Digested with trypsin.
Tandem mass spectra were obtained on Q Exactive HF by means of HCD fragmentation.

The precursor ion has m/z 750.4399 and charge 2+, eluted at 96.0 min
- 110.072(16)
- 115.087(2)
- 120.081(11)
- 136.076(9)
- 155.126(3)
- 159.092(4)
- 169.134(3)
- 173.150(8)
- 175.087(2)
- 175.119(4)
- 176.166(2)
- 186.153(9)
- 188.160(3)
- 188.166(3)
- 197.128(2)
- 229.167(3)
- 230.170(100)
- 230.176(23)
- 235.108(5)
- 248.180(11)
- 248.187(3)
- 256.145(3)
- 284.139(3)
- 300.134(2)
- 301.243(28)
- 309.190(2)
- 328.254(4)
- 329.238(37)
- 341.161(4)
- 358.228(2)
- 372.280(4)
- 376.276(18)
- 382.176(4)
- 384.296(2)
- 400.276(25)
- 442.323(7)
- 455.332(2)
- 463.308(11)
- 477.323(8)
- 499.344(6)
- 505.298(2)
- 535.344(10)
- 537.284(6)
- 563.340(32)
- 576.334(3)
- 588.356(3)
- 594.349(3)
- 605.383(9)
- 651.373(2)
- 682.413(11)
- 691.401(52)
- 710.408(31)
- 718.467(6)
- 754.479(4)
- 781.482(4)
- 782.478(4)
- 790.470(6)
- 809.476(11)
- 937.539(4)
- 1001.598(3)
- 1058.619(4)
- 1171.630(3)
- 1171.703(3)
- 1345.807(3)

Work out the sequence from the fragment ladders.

With m/z 750.4399 and charge 2+, the precursor has a neutral mass of 1498.865 Da.

y ions, from the C-terminus, starting at water plus a proton (19.018):
y1 376.276: +357.258 = K(+229.16)
y2 463.308: +87.032 = S
y3 594.349: +131.041 = M
y4 691.401: +97.052 = P
y5 790.470: +99.069 = V
y6 937.539: +147.069 = F
y8 1171.630: +234.091 = a gap that may be A + Y, or F + S (this step gives no order)
Going from the last y ion to the whole peptide (MH+): 328.24 = V with the terminal +229.16

We read the b series from the N-terminus, starting from a proton (1.007):
b1 329.238: +328.231 = V with the terminal +229.16
b2 400.276: +71.038 = A
b3 563.340: +163.064 = Y
b4 710.408: +147.068 = F
b5 809.476: +99.068 = V

The match is the peptide (+229.16)-VAYFVPMSK(+229.16). Its calculated mass is 1498.862 Da.

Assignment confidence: near certain, 99%
Fragment annotation: intact tag 230.170 | y4 691.401 | b1 329.238 | b3 563.340 | b4 710.408 | a1 301.243 | b2 400.276 | y1 376.276 | y2 463.308 | b5 809.476 | a4 682.413 | Imm-F 120.081 | a3 535.344 | Imm-Y 136.076 | y5 790.470 | int(AY) 235.108 | int(AYF) 382.176 | a2 372.280 | a5 781.482 | y6 937.539 | y3 594.349 | y3-H2O 576.334 | int(VP-CO) 169.134 | y8 1171.630 | int(VP) 197.128